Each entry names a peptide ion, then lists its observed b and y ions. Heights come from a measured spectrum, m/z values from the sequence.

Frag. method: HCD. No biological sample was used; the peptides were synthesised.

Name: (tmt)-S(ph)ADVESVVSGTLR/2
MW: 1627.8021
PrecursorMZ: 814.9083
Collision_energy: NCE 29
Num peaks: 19
175.12 53 y1
288.20 11 y2
389.25 6 y3
397.17 59 b1
446.27 15 y4
468.21 6 b2
533.30 24 y5
583.23 69 b3
632.37 23 y6
682.30 26 b4
731.44 12 y7
811.34 26 b5
818.47 52 y8
947.52 34 y9
997.44 7 b7
1046.58 100 y10
1096.51 15 b8
1161.61 21 y11
1232.65 38 y12

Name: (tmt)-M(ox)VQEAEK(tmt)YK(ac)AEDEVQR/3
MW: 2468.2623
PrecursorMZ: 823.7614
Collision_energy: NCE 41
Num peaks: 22
175.12 91 y1
303.18 16 y2
377.21 17 b1
402.25 44 y3
476.27 3 b2
531.29 100 y4
604.33 3 b3
645.86 3 b7++
646.32 24 y5
727.39 3 b8++
768.91 9 y10++
775.36 9 y6
804.41 2 b5
833.44 3 y11++
846.40 20 y7
868.95 10 y12++
933.48 5 y13++
997.51 4 y14++
1016.50 14 y8
1047.04 5 y15++
1179.56 13 y9
1536.82 2 y10

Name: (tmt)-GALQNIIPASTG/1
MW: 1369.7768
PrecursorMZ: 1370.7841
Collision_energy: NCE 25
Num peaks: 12
358.23 1 b2
432.21 3 y5
471.31 2 b3
545.29 1 y6
599.37 6 b4
713.41 8 b5
826.50 33 b6
939.58 100 b7
1036.64 1 b8
1107.67 6 b9
1194.70 4 b10
1295.75 4 b11

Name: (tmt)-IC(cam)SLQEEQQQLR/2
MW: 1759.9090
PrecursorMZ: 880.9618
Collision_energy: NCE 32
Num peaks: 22
175.12 67 y1
288.20 15 y2
343.25 99 b1
416.26 11 y3
503.28 45 b2
544.32 15 y4
590.32 46 b3
672.38 53 y5
703.40 50 b4
801.42 43 y6
831.46 61 b5
930.46 28 y7
960.50 53 b6
1058.52 33 y8
1089.54 55 b7
1171.61 25 y9
1217.60 31 b8
1258.64 41 y10
1345.66 18 b9
1418.67 100 y11
1473.72 11 b10
1586.80 19 b11

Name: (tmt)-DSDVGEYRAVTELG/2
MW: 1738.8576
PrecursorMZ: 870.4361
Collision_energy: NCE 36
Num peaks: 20
189.12 9 y2
345.20 42 b1
432.23 8 b2
547.26 100 b3
576.28 25 b8++
611.80 11 b9++
646.32 22 b4
661.33 8 b10++
703.35 21 b5
711.86 5 b11++
745.42 7 y7
776.38 51 b12++
832.39 60 b6
832.92 20 b13++
908.48 46 y8
995.45 10 b7
1094.55 16 y10
1193.62 56 y11
1308.64 7 y12
1395.68 32 y13

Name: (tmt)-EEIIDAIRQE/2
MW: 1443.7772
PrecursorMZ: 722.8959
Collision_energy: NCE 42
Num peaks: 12
359.21 26 b1
488.26 63 b2
545.30 5 y4
601.34 50 b3
616.34 100 y5
714.42 19 b4
731.37 8 y6
829.45 63 b5
844.45 7 y7
900.49 8 b6
957.54 7 y8
1086.58 5 y9

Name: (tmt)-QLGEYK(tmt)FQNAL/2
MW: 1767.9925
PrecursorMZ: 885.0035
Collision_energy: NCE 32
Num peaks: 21
203.14 1 y2
317.18 2 y3
358.23 67 b1
445.24 2 y4
471.31 35 b2
528.33 12 b3
589.35 27 b6++
592.31 1 y5
657.38 27 b4
662.89 27 b7++
706.39 2 y10++
726.92 59 b8++
783.94 100 b9++
819.46 87 b10++
949.57 11 y6
1112.63 12 y7
1177.70 3 b6
1241.67 3 y8
1298.69 16 y9
1324.77 2 b7
1411.78 13 y10

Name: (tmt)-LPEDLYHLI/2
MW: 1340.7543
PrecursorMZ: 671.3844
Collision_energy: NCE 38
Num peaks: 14
132.10 1 y1
245.19 6 y2
343.25 44 b1
382.24 18 y3
440.31 1 b2
545.31 2 y4
549.30 25 b7++
569.35 5 b3
605.84 3 b8++
684.38 74 b4
797.46 74 b5
960.52 100 b6
999.51 2 y8
1097.58 2 b7

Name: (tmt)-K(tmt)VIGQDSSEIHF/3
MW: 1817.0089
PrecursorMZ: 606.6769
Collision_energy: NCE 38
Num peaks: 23
166.09 6 y1
294.22 11 b1++
303.15 55 y2
343.75 17 b2++
400.29 16 b3++
416.23 4 y3
428.80 8 b4++
492.83 15 b5++
550.35 74 b6++
587.43 7 b1
593.86 43 b7++
637.38 54 b8++
686.50 4 b2
701.90 100 b9++
758.44 10 b10++
799.58 5 b3
856.60 1 b4
984.66 1 b5
1019.44 1 y9
1099.69 2 b6
1186.72 2 b7
1273.75 1 b8
1402.79 3 b9

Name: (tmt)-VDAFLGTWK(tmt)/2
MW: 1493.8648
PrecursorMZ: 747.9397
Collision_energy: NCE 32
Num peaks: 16
329.24 41 b1
376.28 44 y1
444.27 100 b2
515.30 37 b3
562.36 31 y2
662.37 56 b4
663.40 25 y3
720.42 78 y4
775.46 49 b5
832.48 19 b6
833.51 43 y5
933.52 21 b7
980.58 26 y6
1051.61 53 y7
1119.60 7 b8
1166.64 40 y8

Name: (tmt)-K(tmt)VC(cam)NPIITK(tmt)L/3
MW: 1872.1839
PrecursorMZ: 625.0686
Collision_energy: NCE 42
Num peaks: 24
132.10 2 y1
294.22 13 b1++
343.75 8 b2++
423.77 26 b3++
480.79 100 b4++
489.36 16 y2
529.32 34 b5++
585.86 24 b6++
587.43 8 b1
590.41 41 y3
642.40 7 b7++
686.50 4 b2
692.92 1 b8++
703.49 39 y4
816.58 7 y5
846.53 2 b3
913.63 14 y6
960.57 15 b4
1027.67 2 y7
1057.62 2 b5
1170.71 3 b6
1187.70 1 y8
1283.79 1 b7
1286.77 1 y9

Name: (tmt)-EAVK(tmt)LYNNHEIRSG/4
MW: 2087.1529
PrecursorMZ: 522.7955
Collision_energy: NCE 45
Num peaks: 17
163.07 4 y2
319.17 12 y3
349.68 10 y6++
359.21 17 b1
430.25 31 b2
432.26 60 y4
443.79 100 b4++
500.33 39 b5++
529.32 24 b3
561.30 53 y5
581.87 16 b6++
638.89 20 b7++
695.91 13 b8++
698.36 13 y6
812.40 5 y7
926.44 6 y8
1089.51 3 y9

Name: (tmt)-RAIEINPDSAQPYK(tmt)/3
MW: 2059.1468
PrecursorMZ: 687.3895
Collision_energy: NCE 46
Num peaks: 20
193.64 9 b1++
229.16 10 b2++
285.70 7 b3++
318.70 5 y3++
350.22 82 b4++
376.28 100 y1
386.27 17 b1
406.76 10 b5++
457.31 7 b2
463.78 33 b6++
512.31 7 b7++
539.34 44 y2
569.82 23 b8++
613.34 3 b9++
636.39 50 y3
699.44 27 b4
812.52 6 b5
922.52 1 y6
926.56 15 b6
1138.64 5 b8